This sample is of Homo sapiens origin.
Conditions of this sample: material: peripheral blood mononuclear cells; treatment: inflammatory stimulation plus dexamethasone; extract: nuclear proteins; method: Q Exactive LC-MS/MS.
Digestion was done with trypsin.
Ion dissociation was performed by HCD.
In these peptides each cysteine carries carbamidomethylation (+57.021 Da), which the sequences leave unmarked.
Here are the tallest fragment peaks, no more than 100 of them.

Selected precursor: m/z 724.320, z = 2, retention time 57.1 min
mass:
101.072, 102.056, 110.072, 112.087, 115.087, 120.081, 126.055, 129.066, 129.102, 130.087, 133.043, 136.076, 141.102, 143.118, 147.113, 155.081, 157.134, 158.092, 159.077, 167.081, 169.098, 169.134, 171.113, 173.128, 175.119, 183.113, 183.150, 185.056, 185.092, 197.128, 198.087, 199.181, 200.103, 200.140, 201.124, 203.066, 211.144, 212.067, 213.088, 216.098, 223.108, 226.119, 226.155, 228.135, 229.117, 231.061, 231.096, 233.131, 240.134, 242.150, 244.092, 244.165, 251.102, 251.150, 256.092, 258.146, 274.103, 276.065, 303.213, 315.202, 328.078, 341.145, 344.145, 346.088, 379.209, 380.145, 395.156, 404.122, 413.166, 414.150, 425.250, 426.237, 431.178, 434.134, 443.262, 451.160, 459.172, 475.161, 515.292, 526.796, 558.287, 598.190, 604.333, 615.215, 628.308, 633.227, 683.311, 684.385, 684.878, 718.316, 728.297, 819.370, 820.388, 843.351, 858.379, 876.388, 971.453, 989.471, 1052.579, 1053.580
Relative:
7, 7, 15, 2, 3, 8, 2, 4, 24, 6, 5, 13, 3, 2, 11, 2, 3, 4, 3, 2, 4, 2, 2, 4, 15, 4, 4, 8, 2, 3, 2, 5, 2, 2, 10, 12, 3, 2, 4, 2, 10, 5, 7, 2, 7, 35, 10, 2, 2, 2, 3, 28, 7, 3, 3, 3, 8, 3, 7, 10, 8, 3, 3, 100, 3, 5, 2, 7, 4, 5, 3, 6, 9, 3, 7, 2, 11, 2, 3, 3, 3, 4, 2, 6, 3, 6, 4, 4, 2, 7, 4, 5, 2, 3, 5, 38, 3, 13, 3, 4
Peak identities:
b3: 346.09
y8: 876.39
b2: 231.06
y2: 244.17
y1-H2O: 129.10
y9: 989.47
a2: 203.07
b4: 459.17
y1: 147.11
internal DL-CO: 201.12
y3: 315.20
a4: 431.18
b3-H2O: 328.08
internal CDQ: 404.12
y6: 718.32
y2-H2O: 226.16
internal DL: 229.12
y4: 443.26
imm. Q: 101.07
y1-NH3: 130.09
y4-NH3: 426.24
imm. C(cam): 133.04
y7: 819.37
y8-H2O: 858.38
internal AP: 169.10
y5: 558.29
internal GT: 159.08
internal CD: 276.07
internal DDL: 344.15
internal DQ: 244.09
internal AP-CO: 141.10
y4-H2O: 425.25
internal GTCD: 434.13
y9-H2O: 971.45
internal DQ-CO: 216.10
internal CDQA: 475.16
internal LG: 171.11
internal LG-CO: 143.12
internal QA: 200.10
Proposed peptide: DDDLLGTCDQAPK
Reliability: 0.99
Calculated monoisotopic mass: 1446.6297 Da
Backbone bonds with an ion: 11 of 12
From protein: Perforin-1 (PRF1, P14222)
Residues: 490-502
Taxon: Homo sapiens
Measured neutral mass: 1446.625 Da
Order taken from the database: none